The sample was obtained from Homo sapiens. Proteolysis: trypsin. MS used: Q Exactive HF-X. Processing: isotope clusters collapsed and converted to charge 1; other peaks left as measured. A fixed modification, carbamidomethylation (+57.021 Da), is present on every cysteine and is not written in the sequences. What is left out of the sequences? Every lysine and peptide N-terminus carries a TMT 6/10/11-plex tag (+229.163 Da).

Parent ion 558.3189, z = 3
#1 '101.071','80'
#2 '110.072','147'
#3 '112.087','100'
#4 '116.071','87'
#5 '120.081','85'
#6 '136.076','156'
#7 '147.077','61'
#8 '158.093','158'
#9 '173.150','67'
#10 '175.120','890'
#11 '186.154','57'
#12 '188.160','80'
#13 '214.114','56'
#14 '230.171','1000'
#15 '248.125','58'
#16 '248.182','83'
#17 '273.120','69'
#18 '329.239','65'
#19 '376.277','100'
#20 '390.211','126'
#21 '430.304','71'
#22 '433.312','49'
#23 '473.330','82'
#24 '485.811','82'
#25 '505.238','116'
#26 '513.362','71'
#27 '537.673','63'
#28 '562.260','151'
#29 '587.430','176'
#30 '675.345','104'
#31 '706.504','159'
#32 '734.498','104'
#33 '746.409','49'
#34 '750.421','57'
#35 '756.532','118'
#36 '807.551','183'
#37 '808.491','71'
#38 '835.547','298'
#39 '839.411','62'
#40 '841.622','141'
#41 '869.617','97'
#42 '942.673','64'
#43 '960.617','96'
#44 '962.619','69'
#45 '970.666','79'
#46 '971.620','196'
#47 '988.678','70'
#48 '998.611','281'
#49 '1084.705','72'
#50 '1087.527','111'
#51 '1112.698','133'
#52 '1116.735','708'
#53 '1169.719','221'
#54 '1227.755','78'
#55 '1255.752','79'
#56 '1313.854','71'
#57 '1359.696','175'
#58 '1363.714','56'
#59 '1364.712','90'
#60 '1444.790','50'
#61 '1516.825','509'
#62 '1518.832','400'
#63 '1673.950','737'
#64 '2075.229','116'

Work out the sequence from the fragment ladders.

The neutral mass of the precursor (m/z 558.3189, 3+) is 1671.935 Da.

y ladder, starting at 19.018 for water plus a proton, read from the C-terminus:
y1 175.120: +156.102 = R
y? 505.238: +330.118 = a gap, left open
y? 562.260: +57.022 = G
y? 675.345: +113.085 = L/I
End of the y ladder to MH+: 997.60 = a gap, left open

b-ion series, N-terminus onward, starting at 1.007 (a proton):
b1 587.430: +586.423 = K(+229.16) with the terminal +229.16
b2 734.498: +147.068 = F
b3 835.547: +101.049 = T
b4 998.611: +163.064 = Y
b? 1255.752: +257.141 = possibly R + T
Delta (MH+ - H2O - last b): 399.18 = a gap, left open

Between the cleavages of b 1255.752 and y 505.238, by the precursor mass: 87.04 = S
Between the cleavages of b 1255.752 and y 175.120, by the precursor mass: 243.08 = possibly D + Q, or E + N

These steps get as far as KFTYLGS[gap 243.08]R, leaving the gaps open. L is written for L/I.

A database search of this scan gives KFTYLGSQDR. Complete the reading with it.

243.08: QD, 243.086 by calculation
Calculated mass 1671.935 Da; observed 1671.935 Da.

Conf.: near certain
Fragment ions: immonium Q at 101.071, immonium R-NH3 at 112.087, immonium F at 120.081, immonium Y at 136.076, y1-NH3 at 158.093, y1 at 175.120, intact tag at 230.171, y2-NH3 at 273.120, y4 at 505.238, y5 at 562.260, b1 at 587.430, y6 at 675.345, a2 at 706.504, b2 at 734.498, a3 at 807.551, b3 at 835.547, b4 at 998.611, a7 at 1227.755, b7 at 1255.752